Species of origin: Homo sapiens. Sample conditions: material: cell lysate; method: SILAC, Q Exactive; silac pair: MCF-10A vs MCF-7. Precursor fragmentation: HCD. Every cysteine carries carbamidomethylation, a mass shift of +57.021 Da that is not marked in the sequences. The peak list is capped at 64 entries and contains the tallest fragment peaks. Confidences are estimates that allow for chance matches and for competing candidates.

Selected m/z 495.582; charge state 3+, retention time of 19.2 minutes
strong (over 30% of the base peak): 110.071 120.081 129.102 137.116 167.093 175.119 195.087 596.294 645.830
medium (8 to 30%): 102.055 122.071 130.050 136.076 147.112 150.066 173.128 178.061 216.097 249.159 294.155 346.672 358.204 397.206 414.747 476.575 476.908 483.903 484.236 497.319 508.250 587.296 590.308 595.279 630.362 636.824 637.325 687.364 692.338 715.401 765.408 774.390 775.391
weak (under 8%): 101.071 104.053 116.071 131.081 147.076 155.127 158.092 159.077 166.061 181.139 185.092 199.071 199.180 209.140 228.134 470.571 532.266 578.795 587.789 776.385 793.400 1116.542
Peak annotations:
* 175.12 = y1 +R
* 508.25 = y4 +AFD
* 595.28 = y5 +S
* 692.34 = y6 +P
* 346.67 = y6²⁺
* 532.27 = y10²⁺
* 596.29 = y11²⁺ +Q
* 645.83 = y12²⁺ +V
* 476.58 = y13³⁺ +H
* 195.09 = b2 +GH
* 294.16 = b3 +V
* 793.40 = b8
* 397.21 = b8²⁺
* 158.09 = y1-NH3
* 587.30 = y11-H2O²⁺
* 587.79 = y11-NH3²⁺
* 636.82 = y12-H2O²⁺
* 775.39 = b8-H2O
* 776.39 = b8-NH3
* 167.09 = a2
* 765.41 = a8
* 131.08 = int(GT-CO)
* 159.08 = int(GT)
* 185.09 = int(PS)
* 216.10 = int(GGT)
* 228.13 = int(VQ)
* 101.07 = imm Q
* 110.07 = imm H
* 120.08 = imm F
* 476.91 = y13³⁺+i
* 637.33 = y12-H2O²⁺+i
Best match: GHVQRGGTPSAFDR
How sure: high, 99%
Lower-ranked matches: none
Modified residues: none | Chemical formula: C62H97N23O20 | Calculated monoisotopic mass: 1483.7280 Da | Observed mass: 1483.724 Da | Stretches of unproven order: R5-T8, A11-D13